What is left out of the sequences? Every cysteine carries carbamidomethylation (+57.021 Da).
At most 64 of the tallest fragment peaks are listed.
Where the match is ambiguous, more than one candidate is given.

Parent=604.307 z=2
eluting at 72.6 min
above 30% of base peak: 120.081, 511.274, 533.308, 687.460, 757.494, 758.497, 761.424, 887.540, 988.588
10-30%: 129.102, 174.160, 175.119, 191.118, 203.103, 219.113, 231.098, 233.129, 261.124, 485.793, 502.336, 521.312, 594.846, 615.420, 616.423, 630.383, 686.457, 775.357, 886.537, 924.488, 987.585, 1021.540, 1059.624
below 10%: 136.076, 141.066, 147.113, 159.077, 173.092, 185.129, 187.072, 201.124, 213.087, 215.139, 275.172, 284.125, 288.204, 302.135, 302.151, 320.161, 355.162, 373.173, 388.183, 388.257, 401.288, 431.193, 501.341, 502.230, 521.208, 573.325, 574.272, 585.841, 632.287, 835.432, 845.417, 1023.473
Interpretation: ADPYMEILGAK
Confidence: near certain
Formula: C54H86N12O17S
Explained intensity: 28%
Cleavages seen: 8 of 10
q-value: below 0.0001
Peaks accounted for:
m/z 147.113: y1
m/z 275.172: y3
m/z 388.257: y4
m/z 501.341: y5
m/z 630.383: y6
m/z 761.424: y7
m/z 924.488: y8
m/z 1021.540: y9
m/z 511.274: y9++
m/z 187.072: b2
m/z 284.125: b3
m/z 129.102: y1-H2O
m/z 201.124: y2-NH3
m/z 159.077: a2
m/z 521.208: int(PYME)
m/z 136.076: Imm-Y
Further peaks fit a co-eluting peptide: FATEAAITILR/2 at m/z 603.35, with y1 175.119, b2 219.113, y2 288.204, b3 320.161, y3 401.288, y4 502.336, y5 615.420, y6 686.457, y7 757.494, y8 886.537, y9 987.585

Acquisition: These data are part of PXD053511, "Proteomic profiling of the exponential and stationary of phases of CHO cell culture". Source organism: Cricetulus griseus. Conditions of this sample: strain: CHO-K1GS (non-antibody producing); material: cell pellet; medium: CD FortiCHO with 4 mM L-glutamine; treatment: cycloheximide before harvest; dose: 100 µg/ml for 5 min; time: 96 h (exponential phase). The proteins had been digested by trypsin. Spectra were acquired by HCD fragmentation; the instrument was Orbitrap Eclipse.